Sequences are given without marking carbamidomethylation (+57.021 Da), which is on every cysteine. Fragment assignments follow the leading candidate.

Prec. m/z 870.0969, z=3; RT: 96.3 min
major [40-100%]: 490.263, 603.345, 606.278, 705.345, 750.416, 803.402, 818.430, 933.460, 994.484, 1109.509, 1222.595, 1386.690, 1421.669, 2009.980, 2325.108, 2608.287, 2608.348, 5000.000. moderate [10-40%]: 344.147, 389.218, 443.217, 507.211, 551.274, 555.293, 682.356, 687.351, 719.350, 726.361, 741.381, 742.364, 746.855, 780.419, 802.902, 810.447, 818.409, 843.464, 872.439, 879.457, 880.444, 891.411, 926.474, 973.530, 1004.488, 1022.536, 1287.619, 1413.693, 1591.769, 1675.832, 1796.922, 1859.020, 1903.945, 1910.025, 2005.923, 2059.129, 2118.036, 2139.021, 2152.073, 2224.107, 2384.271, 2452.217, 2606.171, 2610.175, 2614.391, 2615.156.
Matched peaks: 389.218: y3+, 490.263: y4+, 603.345: y5+, 750.416: y6+, 879.457: y7+, 994.484: y8+, 1109.509: y9+, 1222.595: y10+, 802.902: y13++, 1675.832: y14+, 1903.945: y16+, 507.211: b4+, 606.278: b5+, 705.345: b6+, 818.430: b7+, 933.460: b8+, 1004.488: b9+, 1287.619: b11+, 1386.690: b12+, 2005.923: b17+, 2608.287: prec+, 344.147: int(VDE), 443.217: int(VDEV)
Proposed peptide: YVDEVVIDAPWVLDDEFLTQNK
ID confidence: very strong
Lower-ranked matches: none in contention
Monoisotopic mass: 2607.2744 Da | Share of listed intensity explained: 50% | Bond coverage: 15 of 21 | Measured neutral mass: 2607.269 Da | Stretches of unproven order: Y1-E4, P10-W11, Q20-K22

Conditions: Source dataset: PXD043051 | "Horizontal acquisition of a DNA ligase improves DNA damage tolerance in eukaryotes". Sample from Adineta vaga. Sample details: material: whole animal soluble protein extract. The protease here was trypsin. The spectra were recorded on timsTOF Pro.